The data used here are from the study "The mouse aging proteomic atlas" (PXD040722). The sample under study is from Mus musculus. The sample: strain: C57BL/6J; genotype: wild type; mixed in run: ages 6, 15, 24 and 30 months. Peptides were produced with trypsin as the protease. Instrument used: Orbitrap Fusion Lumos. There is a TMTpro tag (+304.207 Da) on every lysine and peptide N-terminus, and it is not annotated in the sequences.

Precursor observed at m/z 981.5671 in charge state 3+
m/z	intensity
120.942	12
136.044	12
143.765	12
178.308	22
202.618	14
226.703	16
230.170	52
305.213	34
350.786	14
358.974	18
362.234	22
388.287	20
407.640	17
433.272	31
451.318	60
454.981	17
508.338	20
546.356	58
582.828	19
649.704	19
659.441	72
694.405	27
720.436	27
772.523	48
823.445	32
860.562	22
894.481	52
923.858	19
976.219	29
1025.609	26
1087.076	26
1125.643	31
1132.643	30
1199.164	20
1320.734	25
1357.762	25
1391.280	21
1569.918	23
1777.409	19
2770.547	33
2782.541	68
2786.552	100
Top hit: GALLLSSGELEELKAENEK, 99%
Modified residues: only the fixed ones; Molecular formula: C111[13C]21H223N25[15N]6O42; Theoretical neutral mass: 2941.6794 Da; Error: +0.0 ppm; Matched intensity: 41%; Bond coverage: 11 of 18; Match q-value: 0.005; Source protein: Golgb1 protein (Golgb1, B2RWW2); Position in protein: 493-511; Measured neutral mass: 2941.679 Da; Residues whose order the peaks leave open: S6-E9, L10-E12, L13-K14, N17-E18
Peaks accounted for:
y1 451.32
y3 694.41
y4 823.45
y5 894.48
y7 2+ 720.44
y16 2+ 1199.16
b1 362.23
b2 433.27
b3 546.36
b4 659.44
b5 772.52
b9 1132.64
intact tag 305.21